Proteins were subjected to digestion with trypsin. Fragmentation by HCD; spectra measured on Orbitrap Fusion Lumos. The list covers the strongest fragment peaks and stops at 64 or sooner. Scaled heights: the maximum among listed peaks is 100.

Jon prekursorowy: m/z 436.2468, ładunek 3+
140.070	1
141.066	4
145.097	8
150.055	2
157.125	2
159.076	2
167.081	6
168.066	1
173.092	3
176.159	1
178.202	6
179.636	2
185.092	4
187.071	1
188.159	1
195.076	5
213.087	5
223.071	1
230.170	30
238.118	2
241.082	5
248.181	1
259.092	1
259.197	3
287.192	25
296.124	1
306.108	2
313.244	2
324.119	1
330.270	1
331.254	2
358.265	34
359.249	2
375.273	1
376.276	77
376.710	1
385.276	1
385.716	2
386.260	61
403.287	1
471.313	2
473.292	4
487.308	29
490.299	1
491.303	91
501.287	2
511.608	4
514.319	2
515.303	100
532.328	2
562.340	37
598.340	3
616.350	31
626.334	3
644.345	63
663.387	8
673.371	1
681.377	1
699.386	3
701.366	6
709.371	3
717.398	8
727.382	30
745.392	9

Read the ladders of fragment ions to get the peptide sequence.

The precursor m/z of 436.2468 at charge 3+ translates to a neutral mass of 1305.719 Da.

y series, C-terminal end first, starting from the mass of water plus a proton (19.018):
y1 376.276: +357.258 = K(+229.16)
y2 491.303: +115.027 = D
y3 562.340: +71.037 = A
y4 663.387: +101.047 = T
Delta mass, final y ion to intact peptide (MH+): 643.34 = residues not identified by this step

b series, read from the N-terminus, beginning at a proton (1.007):
b1 287.192: +286.185 = G with the terminal +229.16
b2 386.260: +99.068 = V
b3 515.303: +129.043 = E
b4 644.345: +129.042 = E
b5 745.392: +101.047 = T
Mass difference, last b ion to MH+ minus H2O: 543.32 = maybe K(+229.16) + W; order not shown

Matched peptide: (tmt)-GVEETADK(tmt). Calculated mass: 1305.718 Da.

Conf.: 99%
Peaks accounted for:
376.276: y1
491.303: y2
562.340: y3
663.387: y4
287.192: b1
386.260: b2
515.303: b3
644.345: b4
745.392: b5
359.249: y1-NH3
473.292: y2-H2O
626.334: b4-H2O
727.382: b5-H2O
259.197: a1
358.265: a2
487.308: a3
616.350: a4
717.398: a5
145.097: int. TA-CO
159.076: int. AD-CO
173.092: int. TA
187.071: int. AD
241.082: int. EE-H2O
259.092: int. EE
230.170: intact tag